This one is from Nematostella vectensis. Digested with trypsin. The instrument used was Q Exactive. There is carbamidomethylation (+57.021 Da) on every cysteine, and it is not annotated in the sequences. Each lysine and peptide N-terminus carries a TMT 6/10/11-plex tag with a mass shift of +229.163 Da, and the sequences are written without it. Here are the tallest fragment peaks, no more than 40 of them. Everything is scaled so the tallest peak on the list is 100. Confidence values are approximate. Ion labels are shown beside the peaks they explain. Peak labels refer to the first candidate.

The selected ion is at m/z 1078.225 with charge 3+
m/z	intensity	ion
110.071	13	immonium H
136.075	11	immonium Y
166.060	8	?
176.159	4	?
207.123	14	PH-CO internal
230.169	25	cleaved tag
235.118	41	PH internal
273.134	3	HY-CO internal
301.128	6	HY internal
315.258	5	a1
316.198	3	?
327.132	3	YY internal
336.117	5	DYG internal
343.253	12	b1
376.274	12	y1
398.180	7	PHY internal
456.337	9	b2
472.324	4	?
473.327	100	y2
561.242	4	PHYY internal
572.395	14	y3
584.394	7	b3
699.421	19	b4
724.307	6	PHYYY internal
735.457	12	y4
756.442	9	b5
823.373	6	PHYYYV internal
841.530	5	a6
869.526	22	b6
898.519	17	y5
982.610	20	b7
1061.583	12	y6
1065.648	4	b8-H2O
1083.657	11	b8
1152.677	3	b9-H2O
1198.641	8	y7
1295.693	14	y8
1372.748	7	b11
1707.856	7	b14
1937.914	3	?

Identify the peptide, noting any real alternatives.
1. LLQDGLLTSSDYGDVMPHYYYVPK - very strong